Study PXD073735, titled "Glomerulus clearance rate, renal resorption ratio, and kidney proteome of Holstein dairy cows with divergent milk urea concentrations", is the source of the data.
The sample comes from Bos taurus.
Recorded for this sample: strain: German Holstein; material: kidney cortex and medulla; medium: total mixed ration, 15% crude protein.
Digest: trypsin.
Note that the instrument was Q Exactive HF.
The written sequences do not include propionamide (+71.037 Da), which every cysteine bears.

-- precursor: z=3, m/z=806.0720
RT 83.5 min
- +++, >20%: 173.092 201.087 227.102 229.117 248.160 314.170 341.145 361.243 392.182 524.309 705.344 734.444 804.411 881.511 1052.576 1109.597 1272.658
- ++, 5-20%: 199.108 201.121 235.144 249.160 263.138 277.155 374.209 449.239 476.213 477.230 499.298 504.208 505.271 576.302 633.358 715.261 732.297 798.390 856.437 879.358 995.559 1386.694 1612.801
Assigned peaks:
  248.16 y2 +TK
  361.24 y3 +L
  524.31 y4 +Y
  734.44 y6 +PL
  881.51 y7 +F
  995.56 y8 +N
  1052.58 y9 +G
  1109.60 y10 +G
  1272.66 y11 +Y
  1386.69 y12 +N
  1612.80 y14 +PE
  856.44 y15 2+ +V
  201.09 b2 +AE
  314.17 b3 +L
  477.23 b4 +Y
  576.30 b5 +V
  705.34 b6 +E
  804.41 b7 +V
  798.39 y14-NH3 2+
  173.09 a2
  449.24 a4
  199.11 PE-CO internal
  227.10 PE internal
  229.12 VE internal
  235.14 YV-CO internal
  249.16 LY-CO internal
  263.14 YV internal
  277.16 LY internal
  341.15 PEN internal
  374.21 PLY internal
  392.18 YVE internal
  504.21 PENY internal
Candidates, best first: {"AELYVEVPENYGGNFPLYLTK": "confident"}
Modifications: none
Bonds covered: 16 of 20
Organism: Bos taurus
Neutral mass: 2415.194 Da
Order not fixed by the main ion series: A1-E2, P8-E9, P16-L17, T20-K21